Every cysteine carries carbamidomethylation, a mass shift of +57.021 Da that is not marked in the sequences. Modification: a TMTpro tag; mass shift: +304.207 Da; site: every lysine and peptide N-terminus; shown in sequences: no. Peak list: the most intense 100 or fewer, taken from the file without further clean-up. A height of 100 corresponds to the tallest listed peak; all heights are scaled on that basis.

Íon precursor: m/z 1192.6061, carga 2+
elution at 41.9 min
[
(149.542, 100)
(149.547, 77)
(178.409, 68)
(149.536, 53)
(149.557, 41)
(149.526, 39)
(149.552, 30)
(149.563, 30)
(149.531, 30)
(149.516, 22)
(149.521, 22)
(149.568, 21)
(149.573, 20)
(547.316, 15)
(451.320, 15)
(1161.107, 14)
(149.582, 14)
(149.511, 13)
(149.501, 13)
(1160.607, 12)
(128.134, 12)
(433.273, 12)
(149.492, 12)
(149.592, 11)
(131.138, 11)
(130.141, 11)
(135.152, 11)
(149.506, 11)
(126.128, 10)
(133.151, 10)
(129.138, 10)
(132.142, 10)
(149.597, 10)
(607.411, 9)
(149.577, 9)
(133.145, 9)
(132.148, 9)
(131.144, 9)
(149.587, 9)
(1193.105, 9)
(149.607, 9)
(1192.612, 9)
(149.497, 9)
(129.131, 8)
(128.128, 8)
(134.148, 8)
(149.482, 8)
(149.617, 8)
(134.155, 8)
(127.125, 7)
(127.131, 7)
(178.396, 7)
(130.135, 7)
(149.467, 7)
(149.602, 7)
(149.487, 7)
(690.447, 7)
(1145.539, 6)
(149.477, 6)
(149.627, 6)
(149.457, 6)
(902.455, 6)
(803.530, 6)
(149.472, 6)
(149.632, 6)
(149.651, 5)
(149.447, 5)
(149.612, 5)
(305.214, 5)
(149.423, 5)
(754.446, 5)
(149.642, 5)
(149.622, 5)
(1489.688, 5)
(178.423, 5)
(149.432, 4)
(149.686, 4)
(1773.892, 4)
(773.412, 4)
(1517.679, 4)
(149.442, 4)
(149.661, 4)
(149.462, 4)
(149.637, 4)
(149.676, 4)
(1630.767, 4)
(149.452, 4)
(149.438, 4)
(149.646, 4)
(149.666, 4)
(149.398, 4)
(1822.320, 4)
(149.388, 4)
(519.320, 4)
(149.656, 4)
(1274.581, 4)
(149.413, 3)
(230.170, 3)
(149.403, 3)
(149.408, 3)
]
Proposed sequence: QNPEEQDEGWLM(ox)GVK
Conf.: good
Other contenders: none
Elemental formula: C91[13C]14H164N22[15N]4O34S; Intensity explained: 28%; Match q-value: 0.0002; Protein's organism: Homo sapiens; Neutral mass: 2383.198 Da; Stretches of unproven order: P3-E4, Q6-D7, G9-W10, G13-V14
Peak labels: y1 (451.320) | y3 (607.411) | y4 (754.446) | b1 (433.273) | b2 (547.316) | b4 (773.412) | b5 (902.455) | b7 (1145.539) | b8 (1274.581) | b10 (1517.679) | b11 (1630.767) | y4-CH4SO (690.447) | y5-CH4SO (803.530) | y13-CH4SO (1773.892) | a2 (519.320) | a10 (1489.688) | prec-CH4SO++ (1160.607) | prec++ (1192.612) | cleaved tag (305.214) | reporter ion (126.128) | reporter ion (127.125) | reporter ion (127.131) | reporter ion (128.128) | reporter ion (128.134) | reporter ion (129.131) | reporter ion (129.138) | reporter ion (130.135) | reporter ion (130.141) | reporter ion (131.138) | reporter ion (131.144) | reporter ion (132.142) | reporter ion (132.148) | reporter ion (133.145) | reporter ion (133.151) | reporter ion (134.148) | reporter ion (134.155) | reporter ion (135.152) | prec-CH4SO++ isotope (1161.107) | prec++ isotope (1193.105)

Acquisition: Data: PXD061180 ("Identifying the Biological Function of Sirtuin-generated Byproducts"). Species sampled: Homo sapiens. Sample details: strain: HCT116; material: cell lysate; extract: soluble fraction after 48-58 °C heat gradient; multiplexed treatments: water control, O-acetyl-ADP-ribose, ADP-ribose, nicotinamide, NAD, AMP (1 mM each). Digestion was done with trypsin. For these measurements the instrument was Orbitrap Fusion Lumos and fragmentation was done by HCD.